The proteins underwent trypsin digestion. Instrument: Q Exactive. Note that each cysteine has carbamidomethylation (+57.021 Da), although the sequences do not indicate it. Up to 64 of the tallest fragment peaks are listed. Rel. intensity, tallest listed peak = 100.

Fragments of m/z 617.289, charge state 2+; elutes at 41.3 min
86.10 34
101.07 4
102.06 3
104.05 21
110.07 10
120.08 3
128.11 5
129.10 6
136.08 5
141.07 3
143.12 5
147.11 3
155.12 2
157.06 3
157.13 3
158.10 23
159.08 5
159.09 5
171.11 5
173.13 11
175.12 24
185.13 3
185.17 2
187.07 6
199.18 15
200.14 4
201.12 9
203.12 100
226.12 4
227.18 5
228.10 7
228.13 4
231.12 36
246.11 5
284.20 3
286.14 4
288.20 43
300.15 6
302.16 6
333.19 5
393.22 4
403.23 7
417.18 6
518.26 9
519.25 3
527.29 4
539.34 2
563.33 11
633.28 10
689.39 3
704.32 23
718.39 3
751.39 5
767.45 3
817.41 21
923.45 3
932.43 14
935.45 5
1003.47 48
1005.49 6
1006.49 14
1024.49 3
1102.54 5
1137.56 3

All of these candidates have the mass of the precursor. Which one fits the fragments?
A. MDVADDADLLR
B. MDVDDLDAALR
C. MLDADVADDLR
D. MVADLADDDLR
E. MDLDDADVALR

The answer is MVADLADDDLR, option D. Counting the matched b and y ions gives 5 for A, 3 for B, 5 for C, 13 for D and 3 for E.

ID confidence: fairly high
What each peak is: 203.12 [a2] | 1003.47 [y9] | 288.20 [y2] | 231.12 [b2] | 86.10 [immonium L/I] | 175.12 [y1] | 704.32 [y6] | 817.41 [y7] | 104.05 [immonium M] | 932.43 [y8] | 633.28 [y5] | 518.26 [y4] | 403.23 [y3] | 417.18 [b4] | 187.07 [internal AD] | 300.15 [internal ADL] | 302.16 [b3] | 171.11 [internal VA] | 1102.54 [y10] | 143.12 [internal VA-CO] | 159.08 [internal AD-CO] | 286.14 [internal VAD] | 185.13 [internal LA] | 157.13 [internal LA-CO]